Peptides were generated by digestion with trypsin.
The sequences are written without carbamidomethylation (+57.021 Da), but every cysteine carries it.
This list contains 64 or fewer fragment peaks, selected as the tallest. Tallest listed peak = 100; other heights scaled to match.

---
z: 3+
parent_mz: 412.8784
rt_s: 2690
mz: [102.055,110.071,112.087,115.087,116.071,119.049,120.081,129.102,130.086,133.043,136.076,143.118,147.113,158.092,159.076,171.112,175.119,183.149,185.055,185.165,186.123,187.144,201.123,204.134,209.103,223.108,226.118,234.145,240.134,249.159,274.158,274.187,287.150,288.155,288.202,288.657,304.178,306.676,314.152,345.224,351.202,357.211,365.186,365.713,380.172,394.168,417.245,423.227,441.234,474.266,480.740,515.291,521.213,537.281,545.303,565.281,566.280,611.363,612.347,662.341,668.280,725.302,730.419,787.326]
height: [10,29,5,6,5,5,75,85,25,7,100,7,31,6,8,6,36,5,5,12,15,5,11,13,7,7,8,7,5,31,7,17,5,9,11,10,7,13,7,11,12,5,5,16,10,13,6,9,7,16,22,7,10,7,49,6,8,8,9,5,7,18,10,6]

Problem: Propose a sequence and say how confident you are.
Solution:
  YIDDGKAEGIR (99%)

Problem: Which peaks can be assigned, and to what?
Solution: 102.06 Imm-E, 112.09 Imm-R-17, 136.08 Imm-Y, 158.09 y1-17, 175.12 y1, 249.16 a2, 288.20 y2, 345.22 y3, 365.71 y7^2, 423.23 y8^2, 474.27 y4, 480.74 y9^2, 537.28 y10^2, 545.30 y5, 730.42 y7

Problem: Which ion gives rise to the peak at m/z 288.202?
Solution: The peak at m/z 288.202 is y2: the last 2 residues (IR), charge 1+.

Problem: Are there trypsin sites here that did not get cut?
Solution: 1; cleavage was missed after K6.

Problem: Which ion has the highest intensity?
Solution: The peak at m/z 136.076 is assigned to Imm-Y, which represents the immonium ion of tyrosine.

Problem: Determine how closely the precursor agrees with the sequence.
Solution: The computed m/z is 412.8788; the error is therefore -1.0 ppm.